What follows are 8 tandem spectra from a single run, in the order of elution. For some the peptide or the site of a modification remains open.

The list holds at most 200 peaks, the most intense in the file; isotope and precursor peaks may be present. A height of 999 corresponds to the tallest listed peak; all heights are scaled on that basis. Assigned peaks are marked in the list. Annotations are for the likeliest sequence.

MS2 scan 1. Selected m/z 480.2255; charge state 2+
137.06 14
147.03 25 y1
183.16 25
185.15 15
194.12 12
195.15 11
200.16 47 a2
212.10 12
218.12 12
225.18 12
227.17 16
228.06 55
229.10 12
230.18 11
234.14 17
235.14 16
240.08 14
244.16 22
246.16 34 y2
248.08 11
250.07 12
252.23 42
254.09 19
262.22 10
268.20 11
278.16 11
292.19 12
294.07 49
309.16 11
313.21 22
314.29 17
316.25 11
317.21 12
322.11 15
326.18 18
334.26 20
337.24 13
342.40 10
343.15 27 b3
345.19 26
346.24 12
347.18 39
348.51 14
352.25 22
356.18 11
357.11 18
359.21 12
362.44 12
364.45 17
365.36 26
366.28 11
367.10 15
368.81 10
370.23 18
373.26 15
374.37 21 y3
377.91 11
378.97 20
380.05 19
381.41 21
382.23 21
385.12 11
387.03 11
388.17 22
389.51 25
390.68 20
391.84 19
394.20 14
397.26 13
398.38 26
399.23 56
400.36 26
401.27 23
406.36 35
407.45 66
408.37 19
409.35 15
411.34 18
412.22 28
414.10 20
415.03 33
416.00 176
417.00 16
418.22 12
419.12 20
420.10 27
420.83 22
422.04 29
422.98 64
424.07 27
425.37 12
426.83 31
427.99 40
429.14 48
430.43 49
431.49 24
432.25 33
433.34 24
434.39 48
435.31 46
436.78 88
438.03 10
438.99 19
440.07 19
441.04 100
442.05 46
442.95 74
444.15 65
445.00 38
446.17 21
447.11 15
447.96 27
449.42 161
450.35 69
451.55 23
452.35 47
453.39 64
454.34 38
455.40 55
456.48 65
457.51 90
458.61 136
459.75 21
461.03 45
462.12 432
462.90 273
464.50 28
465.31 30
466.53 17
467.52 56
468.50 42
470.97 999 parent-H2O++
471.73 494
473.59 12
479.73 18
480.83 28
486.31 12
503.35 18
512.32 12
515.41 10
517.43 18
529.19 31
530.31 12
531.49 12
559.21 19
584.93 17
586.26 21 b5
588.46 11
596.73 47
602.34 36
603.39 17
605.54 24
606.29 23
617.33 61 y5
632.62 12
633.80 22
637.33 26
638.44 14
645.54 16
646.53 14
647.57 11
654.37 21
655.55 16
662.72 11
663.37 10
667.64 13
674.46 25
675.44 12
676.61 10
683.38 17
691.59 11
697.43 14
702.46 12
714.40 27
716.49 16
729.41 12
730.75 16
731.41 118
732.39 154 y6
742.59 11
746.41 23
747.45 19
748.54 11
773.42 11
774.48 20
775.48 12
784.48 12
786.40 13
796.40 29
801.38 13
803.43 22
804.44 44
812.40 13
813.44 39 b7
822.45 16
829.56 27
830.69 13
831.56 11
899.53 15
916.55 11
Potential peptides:
#1 [+26.0157]-NSDNEQVK	55%

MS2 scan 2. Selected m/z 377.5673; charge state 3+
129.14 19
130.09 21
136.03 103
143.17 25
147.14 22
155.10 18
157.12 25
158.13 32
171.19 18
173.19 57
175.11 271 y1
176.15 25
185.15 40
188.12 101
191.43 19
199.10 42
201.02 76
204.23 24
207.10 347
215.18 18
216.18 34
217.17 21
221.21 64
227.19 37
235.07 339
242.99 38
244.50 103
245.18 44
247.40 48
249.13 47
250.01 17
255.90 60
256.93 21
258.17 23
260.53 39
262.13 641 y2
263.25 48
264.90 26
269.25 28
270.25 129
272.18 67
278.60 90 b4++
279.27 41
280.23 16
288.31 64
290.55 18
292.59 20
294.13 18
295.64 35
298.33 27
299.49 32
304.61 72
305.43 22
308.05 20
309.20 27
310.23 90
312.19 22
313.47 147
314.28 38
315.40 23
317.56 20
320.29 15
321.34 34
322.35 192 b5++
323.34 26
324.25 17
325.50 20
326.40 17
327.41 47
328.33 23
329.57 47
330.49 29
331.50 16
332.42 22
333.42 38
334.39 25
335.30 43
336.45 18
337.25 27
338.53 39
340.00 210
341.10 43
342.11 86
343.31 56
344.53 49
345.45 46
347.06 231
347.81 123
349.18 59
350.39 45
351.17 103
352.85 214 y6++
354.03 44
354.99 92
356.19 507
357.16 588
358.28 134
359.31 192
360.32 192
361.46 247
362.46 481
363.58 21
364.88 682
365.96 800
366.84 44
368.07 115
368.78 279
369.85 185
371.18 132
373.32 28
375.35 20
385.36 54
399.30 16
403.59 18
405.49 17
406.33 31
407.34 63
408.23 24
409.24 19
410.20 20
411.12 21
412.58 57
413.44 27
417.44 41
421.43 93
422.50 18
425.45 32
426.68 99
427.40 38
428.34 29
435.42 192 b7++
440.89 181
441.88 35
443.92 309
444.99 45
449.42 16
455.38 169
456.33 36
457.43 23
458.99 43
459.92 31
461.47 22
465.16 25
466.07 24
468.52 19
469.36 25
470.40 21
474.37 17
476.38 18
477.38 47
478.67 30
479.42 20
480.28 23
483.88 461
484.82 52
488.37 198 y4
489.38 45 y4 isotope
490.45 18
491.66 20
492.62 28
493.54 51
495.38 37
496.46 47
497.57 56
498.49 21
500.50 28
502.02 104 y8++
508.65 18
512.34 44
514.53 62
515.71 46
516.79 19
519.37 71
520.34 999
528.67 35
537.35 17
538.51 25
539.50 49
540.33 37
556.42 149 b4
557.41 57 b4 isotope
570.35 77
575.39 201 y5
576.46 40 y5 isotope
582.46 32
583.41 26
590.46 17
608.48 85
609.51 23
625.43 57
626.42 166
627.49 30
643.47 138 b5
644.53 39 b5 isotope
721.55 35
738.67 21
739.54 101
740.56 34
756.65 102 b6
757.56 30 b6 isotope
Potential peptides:
#1 KK[+57.0215]IESLLSR	35%
#2 [+57.0215]-KKIESLLSR	25%
#3 KKIE[+57.0215]SLLSR	10%
#4 K[+57.0215]KIESLLSR	5%

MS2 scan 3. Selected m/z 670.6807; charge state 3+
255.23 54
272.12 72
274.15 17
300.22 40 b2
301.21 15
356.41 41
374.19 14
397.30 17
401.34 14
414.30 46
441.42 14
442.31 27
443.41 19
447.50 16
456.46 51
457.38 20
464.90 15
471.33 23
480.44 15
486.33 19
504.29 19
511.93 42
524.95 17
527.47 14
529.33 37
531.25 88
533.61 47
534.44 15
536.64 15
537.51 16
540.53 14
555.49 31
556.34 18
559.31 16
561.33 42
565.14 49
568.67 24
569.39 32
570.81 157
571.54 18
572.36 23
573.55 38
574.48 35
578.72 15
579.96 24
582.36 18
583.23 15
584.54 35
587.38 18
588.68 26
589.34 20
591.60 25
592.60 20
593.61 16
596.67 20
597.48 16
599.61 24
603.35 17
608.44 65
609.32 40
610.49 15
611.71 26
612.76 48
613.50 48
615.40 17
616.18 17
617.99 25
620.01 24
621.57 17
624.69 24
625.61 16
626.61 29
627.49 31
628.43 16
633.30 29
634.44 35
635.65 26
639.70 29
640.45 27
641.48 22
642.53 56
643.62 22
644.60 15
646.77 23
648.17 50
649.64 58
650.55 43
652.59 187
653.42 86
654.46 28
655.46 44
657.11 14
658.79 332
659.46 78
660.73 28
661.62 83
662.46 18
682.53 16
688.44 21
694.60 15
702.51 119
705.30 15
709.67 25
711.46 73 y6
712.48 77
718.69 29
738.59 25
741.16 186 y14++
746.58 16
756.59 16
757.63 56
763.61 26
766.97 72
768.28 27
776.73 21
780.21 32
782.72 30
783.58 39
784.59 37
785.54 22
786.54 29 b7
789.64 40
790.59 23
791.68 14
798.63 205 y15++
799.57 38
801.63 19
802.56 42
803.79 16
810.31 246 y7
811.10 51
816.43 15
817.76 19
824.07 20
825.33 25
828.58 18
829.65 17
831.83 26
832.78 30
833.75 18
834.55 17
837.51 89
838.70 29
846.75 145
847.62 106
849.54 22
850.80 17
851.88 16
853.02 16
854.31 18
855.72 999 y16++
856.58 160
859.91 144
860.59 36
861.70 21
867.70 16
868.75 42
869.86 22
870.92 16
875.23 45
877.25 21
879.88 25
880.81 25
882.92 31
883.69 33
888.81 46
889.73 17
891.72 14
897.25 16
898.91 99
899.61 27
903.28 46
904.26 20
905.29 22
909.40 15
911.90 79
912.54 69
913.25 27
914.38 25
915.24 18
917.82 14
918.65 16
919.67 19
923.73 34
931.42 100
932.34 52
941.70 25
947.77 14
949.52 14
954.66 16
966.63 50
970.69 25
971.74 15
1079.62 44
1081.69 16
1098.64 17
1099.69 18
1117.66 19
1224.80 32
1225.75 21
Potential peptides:
#1 WLN[+0.9840]DGAKPTDTVHNILSK	50%

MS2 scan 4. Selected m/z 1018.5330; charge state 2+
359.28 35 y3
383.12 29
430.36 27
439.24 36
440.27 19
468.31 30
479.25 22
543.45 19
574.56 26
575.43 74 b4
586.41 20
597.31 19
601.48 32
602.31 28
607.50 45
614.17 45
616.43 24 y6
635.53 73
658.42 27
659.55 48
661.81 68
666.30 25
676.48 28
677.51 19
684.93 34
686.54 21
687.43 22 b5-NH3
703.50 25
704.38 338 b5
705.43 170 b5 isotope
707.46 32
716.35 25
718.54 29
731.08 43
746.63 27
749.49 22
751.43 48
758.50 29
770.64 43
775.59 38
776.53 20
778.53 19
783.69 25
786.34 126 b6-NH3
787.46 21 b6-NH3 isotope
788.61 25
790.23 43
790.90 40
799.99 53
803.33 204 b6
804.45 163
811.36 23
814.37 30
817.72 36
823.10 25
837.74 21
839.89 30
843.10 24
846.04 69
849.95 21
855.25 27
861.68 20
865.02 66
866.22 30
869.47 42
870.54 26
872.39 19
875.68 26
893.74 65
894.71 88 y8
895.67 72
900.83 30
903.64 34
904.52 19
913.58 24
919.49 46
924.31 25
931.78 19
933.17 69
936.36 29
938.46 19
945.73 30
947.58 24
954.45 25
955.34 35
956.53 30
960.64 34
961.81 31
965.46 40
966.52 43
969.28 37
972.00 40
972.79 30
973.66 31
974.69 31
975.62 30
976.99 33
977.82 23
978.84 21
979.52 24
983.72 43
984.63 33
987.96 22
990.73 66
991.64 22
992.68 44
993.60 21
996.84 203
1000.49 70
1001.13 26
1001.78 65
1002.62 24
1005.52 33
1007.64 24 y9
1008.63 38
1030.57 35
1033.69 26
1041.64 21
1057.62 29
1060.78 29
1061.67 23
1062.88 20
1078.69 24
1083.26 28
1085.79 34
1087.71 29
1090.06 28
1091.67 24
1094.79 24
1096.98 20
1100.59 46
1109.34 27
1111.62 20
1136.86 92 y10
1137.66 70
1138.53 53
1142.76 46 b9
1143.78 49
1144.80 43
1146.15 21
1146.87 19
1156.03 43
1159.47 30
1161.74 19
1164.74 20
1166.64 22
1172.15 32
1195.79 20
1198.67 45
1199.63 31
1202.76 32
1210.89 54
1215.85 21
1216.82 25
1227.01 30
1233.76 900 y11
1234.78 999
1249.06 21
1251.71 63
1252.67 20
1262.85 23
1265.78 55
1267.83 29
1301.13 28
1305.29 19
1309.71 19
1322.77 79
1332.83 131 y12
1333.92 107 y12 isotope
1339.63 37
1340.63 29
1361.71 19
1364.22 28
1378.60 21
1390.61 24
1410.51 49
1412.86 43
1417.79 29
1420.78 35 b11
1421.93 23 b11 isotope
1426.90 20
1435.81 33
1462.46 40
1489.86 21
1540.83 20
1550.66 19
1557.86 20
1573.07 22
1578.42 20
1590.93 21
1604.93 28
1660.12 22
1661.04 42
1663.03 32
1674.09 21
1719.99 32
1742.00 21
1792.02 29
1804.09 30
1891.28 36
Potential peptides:
#1 [+57.0215]-LFEQEVPEIYDGTVIVK	70%

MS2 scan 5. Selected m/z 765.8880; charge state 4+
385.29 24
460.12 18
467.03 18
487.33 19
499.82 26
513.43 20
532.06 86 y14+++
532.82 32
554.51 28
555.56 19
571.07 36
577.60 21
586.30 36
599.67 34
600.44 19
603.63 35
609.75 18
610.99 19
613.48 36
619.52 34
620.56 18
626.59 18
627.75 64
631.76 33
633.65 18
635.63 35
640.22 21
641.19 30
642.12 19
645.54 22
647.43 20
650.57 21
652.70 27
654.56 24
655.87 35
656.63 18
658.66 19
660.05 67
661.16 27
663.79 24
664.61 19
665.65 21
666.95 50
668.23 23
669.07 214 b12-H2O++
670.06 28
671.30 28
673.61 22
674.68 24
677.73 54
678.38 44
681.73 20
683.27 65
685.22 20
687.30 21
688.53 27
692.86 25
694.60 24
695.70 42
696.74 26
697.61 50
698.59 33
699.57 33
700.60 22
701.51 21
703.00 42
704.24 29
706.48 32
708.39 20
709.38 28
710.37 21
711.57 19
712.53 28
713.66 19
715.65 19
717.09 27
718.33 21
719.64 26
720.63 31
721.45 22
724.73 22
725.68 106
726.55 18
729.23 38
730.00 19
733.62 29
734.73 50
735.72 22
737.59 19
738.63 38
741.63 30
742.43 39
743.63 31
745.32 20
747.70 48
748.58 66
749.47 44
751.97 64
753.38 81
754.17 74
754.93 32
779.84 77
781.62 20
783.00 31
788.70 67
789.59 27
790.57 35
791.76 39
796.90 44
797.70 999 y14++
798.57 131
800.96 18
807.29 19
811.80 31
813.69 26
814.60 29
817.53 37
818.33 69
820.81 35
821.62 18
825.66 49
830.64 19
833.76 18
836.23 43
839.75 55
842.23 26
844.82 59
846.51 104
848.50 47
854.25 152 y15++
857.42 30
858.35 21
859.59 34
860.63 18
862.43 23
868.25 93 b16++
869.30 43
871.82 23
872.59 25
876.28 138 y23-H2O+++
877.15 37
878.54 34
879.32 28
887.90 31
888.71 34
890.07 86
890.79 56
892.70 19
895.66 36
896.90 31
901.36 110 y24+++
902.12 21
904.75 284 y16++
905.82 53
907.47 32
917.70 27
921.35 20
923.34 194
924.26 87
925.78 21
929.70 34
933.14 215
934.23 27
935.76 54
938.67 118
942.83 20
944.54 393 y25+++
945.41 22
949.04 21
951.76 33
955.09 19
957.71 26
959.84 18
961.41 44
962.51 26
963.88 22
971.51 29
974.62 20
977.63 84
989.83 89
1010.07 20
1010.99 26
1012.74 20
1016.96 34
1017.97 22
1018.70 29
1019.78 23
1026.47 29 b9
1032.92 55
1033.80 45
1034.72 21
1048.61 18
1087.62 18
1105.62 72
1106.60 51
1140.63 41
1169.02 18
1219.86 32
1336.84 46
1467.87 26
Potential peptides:
#1 MVEGLMHDLNITIPVAIHLDH[+57.0215]GSSFEK	40%
#2 MVEGLMHDLNITIPVAIHLDHGSSFE[+57.0215]K	15%
#3 MVEGLMHDLNITIPVAIH[+57.0215]LDHGSSFEK	15%

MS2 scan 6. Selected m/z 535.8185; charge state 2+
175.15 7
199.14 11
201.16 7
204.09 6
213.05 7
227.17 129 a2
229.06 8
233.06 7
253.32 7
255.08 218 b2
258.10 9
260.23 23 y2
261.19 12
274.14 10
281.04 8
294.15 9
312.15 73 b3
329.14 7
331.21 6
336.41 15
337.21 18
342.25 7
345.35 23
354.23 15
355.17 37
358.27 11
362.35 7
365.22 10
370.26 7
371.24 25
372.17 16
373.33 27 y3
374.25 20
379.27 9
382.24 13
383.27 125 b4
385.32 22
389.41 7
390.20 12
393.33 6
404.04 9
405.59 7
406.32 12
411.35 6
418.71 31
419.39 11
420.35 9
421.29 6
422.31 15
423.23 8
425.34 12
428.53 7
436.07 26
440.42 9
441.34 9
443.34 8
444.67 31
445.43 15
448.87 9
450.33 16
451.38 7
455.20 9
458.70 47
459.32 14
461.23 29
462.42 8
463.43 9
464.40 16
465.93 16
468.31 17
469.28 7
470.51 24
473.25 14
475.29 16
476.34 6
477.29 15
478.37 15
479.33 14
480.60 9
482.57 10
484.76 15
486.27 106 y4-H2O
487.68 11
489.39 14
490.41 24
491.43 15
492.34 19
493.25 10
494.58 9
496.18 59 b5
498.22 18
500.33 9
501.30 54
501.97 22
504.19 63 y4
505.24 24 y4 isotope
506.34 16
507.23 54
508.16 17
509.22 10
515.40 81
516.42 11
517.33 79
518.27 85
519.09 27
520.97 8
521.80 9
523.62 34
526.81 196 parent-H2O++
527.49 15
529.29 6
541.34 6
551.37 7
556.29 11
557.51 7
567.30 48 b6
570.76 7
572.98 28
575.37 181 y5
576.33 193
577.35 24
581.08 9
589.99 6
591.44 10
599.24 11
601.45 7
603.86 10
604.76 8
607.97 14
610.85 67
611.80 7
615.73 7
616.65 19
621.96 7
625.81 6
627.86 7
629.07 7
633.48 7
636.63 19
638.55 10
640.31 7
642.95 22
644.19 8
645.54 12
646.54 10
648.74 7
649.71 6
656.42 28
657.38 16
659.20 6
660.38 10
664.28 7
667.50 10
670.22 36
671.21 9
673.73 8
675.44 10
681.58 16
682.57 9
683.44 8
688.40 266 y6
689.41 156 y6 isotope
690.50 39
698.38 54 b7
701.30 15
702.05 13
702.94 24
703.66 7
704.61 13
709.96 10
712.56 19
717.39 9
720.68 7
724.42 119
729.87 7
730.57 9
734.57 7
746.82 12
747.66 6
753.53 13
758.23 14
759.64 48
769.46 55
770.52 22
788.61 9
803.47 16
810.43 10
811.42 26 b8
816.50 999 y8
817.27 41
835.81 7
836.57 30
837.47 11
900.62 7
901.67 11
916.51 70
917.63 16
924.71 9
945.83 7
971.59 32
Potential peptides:
#1 [+26.0157]-VEGALAMILK	80%

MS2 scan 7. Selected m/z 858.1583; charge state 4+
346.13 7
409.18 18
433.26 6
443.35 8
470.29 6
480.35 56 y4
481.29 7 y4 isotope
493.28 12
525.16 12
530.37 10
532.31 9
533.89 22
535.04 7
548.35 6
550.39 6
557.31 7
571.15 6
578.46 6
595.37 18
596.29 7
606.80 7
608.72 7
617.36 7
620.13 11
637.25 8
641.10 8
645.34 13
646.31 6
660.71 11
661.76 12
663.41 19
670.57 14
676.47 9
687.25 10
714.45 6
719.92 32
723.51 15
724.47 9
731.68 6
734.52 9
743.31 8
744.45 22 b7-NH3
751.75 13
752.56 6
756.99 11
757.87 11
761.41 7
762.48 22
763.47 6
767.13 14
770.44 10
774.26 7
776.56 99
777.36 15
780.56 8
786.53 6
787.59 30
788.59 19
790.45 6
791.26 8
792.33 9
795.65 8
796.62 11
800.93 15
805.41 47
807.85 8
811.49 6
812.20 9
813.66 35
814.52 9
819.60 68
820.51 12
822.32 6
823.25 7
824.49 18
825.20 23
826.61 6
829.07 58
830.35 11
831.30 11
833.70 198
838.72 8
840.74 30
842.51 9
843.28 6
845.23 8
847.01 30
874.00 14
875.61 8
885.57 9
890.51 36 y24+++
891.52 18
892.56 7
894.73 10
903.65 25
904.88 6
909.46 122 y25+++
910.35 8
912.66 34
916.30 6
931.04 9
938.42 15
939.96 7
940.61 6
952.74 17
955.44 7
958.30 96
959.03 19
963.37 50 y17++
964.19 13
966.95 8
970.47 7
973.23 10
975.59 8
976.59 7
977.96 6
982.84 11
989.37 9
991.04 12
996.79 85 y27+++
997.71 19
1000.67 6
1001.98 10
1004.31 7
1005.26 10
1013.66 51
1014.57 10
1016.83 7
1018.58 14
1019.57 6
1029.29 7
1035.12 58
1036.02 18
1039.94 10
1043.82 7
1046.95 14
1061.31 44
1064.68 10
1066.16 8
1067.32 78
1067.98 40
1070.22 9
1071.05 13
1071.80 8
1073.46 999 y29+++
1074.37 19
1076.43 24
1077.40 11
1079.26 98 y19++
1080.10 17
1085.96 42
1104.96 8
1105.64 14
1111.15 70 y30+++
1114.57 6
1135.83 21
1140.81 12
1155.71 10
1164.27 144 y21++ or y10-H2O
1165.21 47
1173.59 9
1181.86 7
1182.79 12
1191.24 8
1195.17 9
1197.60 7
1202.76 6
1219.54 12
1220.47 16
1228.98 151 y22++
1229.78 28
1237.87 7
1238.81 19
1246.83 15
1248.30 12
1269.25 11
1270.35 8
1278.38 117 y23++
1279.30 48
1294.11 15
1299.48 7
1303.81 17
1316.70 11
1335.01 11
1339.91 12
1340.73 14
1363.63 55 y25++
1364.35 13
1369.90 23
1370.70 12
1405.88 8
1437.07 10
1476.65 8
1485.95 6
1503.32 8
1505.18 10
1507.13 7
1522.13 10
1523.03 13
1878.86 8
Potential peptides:
#1 VLNDDFGLVEGLMTTIHAYTGDQ[+0.9840]NTQDAPHR	35%
#2 VLNDDFGLVEGLMTTIHAYTGDQN[+0.9840]TQDAPHR	20%
#3 VLN[+0.9840]DDFGLVEGLMTTIHAYTGDQNTQDAPHR	5%

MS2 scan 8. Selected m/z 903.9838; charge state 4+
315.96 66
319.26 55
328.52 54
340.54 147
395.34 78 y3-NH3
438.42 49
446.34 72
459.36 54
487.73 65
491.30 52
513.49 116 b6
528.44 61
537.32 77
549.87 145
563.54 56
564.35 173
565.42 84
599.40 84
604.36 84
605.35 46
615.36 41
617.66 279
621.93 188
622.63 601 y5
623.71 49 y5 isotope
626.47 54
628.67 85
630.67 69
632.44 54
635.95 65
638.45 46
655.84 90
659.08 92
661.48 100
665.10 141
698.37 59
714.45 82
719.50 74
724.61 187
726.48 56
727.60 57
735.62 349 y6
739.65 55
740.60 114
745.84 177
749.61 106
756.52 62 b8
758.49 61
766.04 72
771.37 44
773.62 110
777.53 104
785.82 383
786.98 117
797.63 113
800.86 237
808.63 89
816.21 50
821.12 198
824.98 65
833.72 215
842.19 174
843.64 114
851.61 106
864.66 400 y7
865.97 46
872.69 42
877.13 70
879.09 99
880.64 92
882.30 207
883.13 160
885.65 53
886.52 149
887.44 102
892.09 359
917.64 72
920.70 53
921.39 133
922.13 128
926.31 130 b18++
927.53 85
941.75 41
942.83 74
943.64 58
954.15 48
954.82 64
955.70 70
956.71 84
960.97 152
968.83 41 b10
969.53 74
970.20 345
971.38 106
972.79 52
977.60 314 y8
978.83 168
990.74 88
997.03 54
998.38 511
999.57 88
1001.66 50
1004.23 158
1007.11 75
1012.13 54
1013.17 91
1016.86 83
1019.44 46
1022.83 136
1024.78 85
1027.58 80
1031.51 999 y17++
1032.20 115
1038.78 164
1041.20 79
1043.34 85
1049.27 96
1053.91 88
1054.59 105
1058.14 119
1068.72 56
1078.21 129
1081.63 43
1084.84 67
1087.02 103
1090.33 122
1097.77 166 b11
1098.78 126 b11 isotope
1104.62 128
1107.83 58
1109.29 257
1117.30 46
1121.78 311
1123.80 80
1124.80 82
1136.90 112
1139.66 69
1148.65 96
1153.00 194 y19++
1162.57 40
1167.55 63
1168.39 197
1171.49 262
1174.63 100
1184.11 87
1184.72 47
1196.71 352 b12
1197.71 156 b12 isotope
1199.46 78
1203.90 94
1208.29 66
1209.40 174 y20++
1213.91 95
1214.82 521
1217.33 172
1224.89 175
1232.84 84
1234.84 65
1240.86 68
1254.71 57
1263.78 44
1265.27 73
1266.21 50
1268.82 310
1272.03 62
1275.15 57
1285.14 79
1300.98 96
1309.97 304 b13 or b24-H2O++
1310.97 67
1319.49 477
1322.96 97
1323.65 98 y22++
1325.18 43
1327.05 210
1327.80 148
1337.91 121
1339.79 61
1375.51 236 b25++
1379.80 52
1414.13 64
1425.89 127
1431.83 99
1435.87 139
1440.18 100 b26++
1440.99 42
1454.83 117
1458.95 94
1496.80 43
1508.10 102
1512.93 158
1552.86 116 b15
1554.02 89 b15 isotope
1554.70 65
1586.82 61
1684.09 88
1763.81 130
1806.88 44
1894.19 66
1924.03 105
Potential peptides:
#1 GGVDLANEVLEVIDQPNSFK[+8.0142]PLYELELPLEQK[+8.0142]	99%

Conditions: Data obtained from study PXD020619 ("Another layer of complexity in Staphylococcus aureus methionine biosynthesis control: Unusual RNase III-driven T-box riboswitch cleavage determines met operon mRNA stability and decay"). The sample material stems from Staphylococcus aureus subsp. aureus str. Newman. Peptides were generated by digestion with trypsin. Dissociation method: CID. Fragment m/z values are accurate only to about 0.5.